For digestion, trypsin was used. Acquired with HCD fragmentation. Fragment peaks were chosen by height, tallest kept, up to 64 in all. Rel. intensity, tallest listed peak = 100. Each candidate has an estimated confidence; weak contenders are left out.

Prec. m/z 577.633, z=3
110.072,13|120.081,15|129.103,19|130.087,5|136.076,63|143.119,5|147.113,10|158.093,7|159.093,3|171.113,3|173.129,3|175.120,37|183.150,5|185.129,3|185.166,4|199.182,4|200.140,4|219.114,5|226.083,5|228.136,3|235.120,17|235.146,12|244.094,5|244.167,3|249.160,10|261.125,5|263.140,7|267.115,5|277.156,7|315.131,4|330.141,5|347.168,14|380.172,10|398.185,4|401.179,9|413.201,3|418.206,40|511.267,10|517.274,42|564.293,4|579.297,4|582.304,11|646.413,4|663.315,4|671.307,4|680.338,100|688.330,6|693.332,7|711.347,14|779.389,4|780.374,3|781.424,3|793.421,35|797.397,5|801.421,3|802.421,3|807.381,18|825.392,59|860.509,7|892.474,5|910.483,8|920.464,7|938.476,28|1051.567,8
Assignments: 175.120 is y1, 347.168 is y3, 418.206 is y4, 517.274 is y5, 680.338 is y6, 793.421 is y7, 235.120 is b2, 398.185 is b3, 511.267 is b4, 582.304 is b5, 711.347 is b6, 825.392 is b7, 413.201 is b7^2+, 938.476 is b8, 1051.567 is b9, 158.093 is y1-17, 330.141 is y3-17, 401.179 is y4-17, 663.315 is y6-17, 380.172 is b3-18, 564.293 is b5-18, 693.332 is b6-18, 807.381 is b7-18, 920.464 is b8-18, 797.397 is a7, 910.483 is a8, 143.119 is internal VA-28, 171.113 is internal VA, 185.129 is internal IA, 200.140 is internal NI-28, 226.083 is internal EN-18, 228.136 is internal NI, 235.146 is internal YV-28, 244.094 is internal EN, 249.160 is internal YI-28, 261.125 is internal PY, 263.140 is internal YV, 277.156 is internal YI, 315.131 is internal AEN, 688.330 is internal PYIAEN, 110.072 is imm H, 136.076 is imm Y
Rank 1: HPYIAENIIYVAGDR (99%)
Formula: C79H119N21O23 | Theoretical neutral mass: 1729.8788 Da | Backbone bonds with an ion: 12 of 14 | Residues the ladder does not order: H1-P2, G13-D14